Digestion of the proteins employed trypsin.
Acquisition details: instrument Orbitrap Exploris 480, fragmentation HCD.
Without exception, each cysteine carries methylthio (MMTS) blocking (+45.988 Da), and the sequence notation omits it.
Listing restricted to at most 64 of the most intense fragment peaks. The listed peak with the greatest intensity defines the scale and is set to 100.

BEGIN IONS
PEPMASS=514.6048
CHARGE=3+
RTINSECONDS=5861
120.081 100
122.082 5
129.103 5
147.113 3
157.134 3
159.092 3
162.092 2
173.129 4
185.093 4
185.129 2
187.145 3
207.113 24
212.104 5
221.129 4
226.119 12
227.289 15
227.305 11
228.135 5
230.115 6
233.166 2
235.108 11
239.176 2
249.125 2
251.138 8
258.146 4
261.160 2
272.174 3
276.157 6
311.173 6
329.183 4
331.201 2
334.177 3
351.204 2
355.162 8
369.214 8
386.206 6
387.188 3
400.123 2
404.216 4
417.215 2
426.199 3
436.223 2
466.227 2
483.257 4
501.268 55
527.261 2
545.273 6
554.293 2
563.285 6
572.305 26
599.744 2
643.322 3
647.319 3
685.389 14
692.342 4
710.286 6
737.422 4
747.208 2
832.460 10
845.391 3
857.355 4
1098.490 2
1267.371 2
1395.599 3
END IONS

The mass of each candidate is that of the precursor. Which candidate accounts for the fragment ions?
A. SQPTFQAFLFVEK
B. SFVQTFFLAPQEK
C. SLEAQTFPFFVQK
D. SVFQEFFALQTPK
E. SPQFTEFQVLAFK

Best fit: B
Matched b and y fragment ions: 2 for A, 11 for B, 2 for C, 2 for D and 2 for E.

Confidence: 0.99
Ions assigned: imm(F) 120.081; y1-H2O 129.103; y1 147.113; int LA-CO 157.134; int LA 185.129; a2 207.113; int QT-H2O 212.104; int TF-CO 221.129; int PQ 226.119; int VQ 228.135; int QT 230.115; int FL-CO 233.166; b2 235.108; int TF 249.125; y4^2 251.138; y2-H2O 258.146; int FL 261.160; y2 276.157; int VQT-H2O 311.173; int VQT 329.183; b3 334.177; int PQE 355.162; y3-H2O 386.206; y3-NH3 387.188; y3 404.216; int APQE 426.199; y4-H2O 483.257; y4 501.268; b5-H2O 545.273; y5-H2O 554.293; b5 563.285; y5 572.305; y6 685.389; b6-H2O 692.342; y7 832.460